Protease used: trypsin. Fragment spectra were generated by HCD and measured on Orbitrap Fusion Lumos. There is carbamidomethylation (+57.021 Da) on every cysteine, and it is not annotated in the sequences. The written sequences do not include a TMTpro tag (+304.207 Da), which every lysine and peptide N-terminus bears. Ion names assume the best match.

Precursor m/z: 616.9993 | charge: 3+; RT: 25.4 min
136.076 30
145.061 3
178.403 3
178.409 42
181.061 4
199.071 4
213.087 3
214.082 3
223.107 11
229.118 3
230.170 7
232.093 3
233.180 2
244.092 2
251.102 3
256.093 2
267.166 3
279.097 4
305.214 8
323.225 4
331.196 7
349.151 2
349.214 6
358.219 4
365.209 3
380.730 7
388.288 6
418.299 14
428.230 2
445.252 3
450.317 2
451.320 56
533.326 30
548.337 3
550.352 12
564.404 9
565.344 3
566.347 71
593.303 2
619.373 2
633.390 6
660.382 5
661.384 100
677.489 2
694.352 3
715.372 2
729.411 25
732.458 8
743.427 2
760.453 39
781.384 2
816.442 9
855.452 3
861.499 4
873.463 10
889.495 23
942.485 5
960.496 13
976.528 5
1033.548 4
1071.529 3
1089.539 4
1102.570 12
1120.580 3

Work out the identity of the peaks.
immonium Y = 136.076, int(SG) = 145.061, int(SGS-H2O) = 214.082, int(SY-CO) = 223.107, int(VE) = 229.118, int(SGS) = 232.093, int(DQ) = 244.092, int(SY) = 251.102, int(YD) = 279.097, whole tag = 305.214, y3 2+ = 365.209, b1 = 418.299, y5-H2O 2+ = 428.230, y1 = 451.320, b2 = 533.326, y2-H2O = 548.337, y2 = 566.347, a3 = 633.390, b3 = 661.384, y3 = 729.411, a4 = 732.458, b4-NH3 = 743.427, b4 = 760.453, y4 = 816.442, y5-H2O = 855.452, a5 = 861.499, y5 = 873.463, b5 = 889.495, y6-H2O = 942.485, y6 = 960.496, b6 = 976.528, b7 = 1033.548, y7-H2O = 1071.529, y7 = 1089.539, b8-H2O = 1102.570, b8 = 1120.580

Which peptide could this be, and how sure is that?
LDQVESGSYDK
Confidence: 99%

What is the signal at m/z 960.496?
mz=960.496; ion=y6; description=the last 6 residues (SGSYDK), charge 1+

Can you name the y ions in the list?
y1, y2, y3, y4, y5, y6 and y7.

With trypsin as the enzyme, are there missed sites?
No missed cleavages.